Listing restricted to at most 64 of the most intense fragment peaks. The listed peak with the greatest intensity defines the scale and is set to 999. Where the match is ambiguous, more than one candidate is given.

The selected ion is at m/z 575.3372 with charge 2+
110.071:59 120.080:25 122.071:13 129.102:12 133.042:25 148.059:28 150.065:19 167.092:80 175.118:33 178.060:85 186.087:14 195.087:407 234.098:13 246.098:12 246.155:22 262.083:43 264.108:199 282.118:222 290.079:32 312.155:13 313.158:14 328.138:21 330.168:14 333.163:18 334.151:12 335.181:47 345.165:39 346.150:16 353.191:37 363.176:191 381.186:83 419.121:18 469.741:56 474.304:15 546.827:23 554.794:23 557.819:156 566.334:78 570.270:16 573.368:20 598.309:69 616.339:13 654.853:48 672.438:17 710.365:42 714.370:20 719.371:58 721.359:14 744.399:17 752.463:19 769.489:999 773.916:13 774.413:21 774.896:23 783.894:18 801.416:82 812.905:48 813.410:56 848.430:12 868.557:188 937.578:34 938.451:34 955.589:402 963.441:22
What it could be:
  GHSVPVVTVVR [99%]
Chemical formula: C51H88N16O14; Theoretical neutral mass: 1148.6666 Da; Explained intensity: 69%; Organism: Homo sapiens; Measured neutral mass: 1148.660 Da; Peptide ends: one end was not made by the enzyme; Residues whose order the peaks leave open: T8-V10
Ions assigned: 110.07 (immonium H); 167.09 (a2+); 175.12 (y1+); 195.09 (b2+); 264.11 (b3-H2O+); 282.12 (b3+); 353.19 (a4+); 363.18 (b4-H2O+); 381.19 (b4+); 474.30 (y4+); 546.83 (y10++); 566.33 (p-H2O++); 573.37 (y5+); 672.44 (y6+); 752.46 (y7-NH3+); 769.49 (y7+); 868.56 (y8+); 937.58 (y9-H2O+); 955.59 (y9+)

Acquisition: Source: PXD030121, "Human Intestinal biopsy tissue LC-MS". This sample is of Homo sapiens origin. Experimental condition: material: colon biopsy tissue; clinical group: severe ulcerative colitis; treatment: none (no infliximab history). Protein digestion was performed with trypsin. Peptides were fragmented with HCD and the spectra were recorded on Orbitrap Exploris 480.